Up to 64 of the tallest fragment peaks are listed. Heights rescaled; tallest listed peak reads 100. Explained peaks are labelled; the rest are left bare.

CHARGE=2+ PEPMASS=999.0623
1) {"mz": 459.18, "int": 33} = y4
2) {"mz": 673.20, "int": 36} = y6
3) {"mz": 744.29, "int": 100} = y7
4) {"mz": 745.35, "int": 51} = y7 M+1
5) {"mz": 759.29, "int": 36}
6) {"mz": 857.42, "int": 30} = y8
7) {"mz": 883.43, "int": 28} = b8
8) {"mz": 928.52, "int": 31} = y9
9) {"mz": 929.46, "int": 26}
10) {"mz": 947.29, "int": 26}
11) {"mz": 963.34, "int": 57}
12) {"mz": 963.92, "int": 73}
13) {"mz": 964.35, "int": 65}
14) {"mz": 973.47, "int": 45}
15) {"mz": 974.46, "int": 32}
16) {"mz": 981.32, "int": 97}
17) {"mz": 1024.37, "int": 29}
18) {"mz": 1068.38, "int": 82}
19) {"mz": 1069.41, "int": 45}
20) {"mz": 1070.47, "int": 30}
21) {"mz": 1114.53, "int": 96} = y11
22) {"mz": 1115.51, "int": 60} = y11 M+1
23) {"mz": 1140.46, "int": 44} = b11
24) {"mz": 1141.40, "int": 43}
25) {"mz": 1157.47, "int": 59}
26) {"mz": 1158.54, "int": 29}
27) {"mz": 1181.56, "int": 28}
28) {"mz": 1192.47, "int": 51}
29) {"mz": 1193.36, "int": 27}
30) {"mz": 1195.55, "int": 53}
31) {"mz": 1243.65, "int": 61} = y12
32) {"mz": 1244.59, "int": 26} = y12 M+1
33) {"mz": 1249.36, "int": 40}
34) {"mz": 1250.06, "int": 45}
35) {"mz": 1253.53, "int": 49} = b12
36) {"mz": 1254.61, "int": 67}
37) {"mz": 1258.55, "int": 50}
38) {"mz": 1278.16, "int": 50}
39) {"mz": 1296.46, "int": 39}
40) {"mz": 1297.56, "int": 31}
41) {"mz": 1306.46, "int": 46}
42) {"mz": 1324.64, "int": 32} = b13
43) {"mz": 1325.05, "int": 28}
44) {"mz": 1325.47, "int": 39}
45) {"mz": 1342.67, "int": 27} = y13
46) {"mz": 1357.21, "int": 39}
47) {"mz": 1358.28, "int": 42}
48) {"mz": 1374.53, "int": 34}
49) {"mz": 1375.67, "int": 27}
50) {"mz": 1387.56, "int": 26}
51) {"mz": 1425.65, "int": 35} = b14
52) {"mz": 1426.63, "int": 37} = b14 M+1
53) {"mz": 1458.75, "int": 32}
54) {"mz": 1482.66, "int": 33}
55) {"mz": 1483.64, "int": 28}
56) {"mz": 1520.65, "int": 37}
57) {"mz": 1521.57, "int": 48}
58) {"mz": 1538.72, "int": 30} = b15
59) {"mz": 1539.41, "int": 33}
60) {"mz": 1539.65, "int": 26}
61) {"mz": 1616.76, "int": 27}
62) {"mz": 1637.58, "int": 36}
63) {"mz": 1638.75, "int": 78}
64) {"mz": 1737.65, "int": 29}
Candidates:
#1 LIIAEDVEGEALATLVVNK (high, 99%)
PTMs: none
Calculated mass: 1996.1092 Da
Mass error: +0.4 ppm

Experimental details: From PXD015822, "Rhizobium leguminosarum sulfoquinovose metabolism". Origin (species): Rhizobium cf. leguminosarum. The sample: material: whole cell lysate; treatment: sulfoquinovose. Digestion enzyme: trypsin. The measurements used LTQ Orbitrap Elite as the mass spectrometer and CID for fragmentation. Low-resolution MS/MS; allow 0.5 m/z on fragment masses.